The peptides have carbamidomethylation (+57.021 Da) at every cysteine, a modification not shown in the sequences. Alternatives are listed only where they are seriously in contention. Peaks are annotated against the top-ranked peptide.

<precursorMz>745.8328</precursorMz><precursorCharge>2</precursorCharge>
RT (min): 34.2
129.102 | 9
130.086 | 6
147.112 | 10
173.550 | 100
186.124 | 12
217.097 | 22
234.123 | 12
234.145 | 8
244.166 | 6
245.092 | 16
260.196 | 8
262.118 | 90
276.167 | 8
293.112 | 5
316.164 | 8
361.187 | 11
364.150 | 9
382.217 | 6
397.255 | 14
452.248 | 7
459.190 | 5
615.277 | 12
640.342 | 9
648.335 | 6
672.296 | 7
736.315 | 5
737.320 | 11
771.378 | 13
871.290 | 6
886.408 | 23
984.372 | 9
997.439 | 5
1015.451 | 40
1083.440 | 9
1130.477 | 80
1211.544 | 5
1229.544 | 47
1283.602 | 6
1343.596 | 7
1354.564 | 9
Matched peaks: 147.112 y1 +K, 260.196 y2 +I, 397.255 y3 +H, 640.342 y5 +NE, 771.378 y6 +M, 886.408 y7 +D, 1015.451 y8 +E, 1130.477 y9 +D, 1229.544 y10 +V, 615.277 y10^2, 1343.596 y11 +N, 672.296 y11^2, 262.118 b2 +FN, 361.187 b3 +V, 129.102 y1-18, 130.086 y1-17, 997.439 y8-18, 1211.544 y10-18, 245.092 b2-17, 459.190 b4-17, 234.123 a2, 737.320 precursor-17^2
Top candidate: FNVDEDMNEHIK
Match confidence: very high
Formula: C63H95N17O23S
Theoretical neutral mass: 1489.6507 Da
Precursor mass error: +0.2 ppm
Matched intensity: 65%
Cleavages seen: 10 of 11
Protein match: S-adenosylmethionine-dependent nucleotide dehydratase RSAD2 (Rsad2, Q8CBB9)
Protein positions: 228-239
Measured neutral mass: 1489.651 Da

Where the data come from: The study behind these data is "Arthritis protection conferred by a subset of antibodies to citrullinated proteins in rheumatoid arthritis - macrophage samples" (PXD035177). The sample comes from Mus musculus. Conditions of this sample: material: macrophage protein extract; treatment: LPS stimulation overnight; dose: 500 ng/ml LPS; extract: immunoprecipitation with biotinylated monoclonal antibody. Proteins were cut into peptides with trypsin. Instrument used: Orbitrap Fusion Lumos. Fragmentation used: HCD.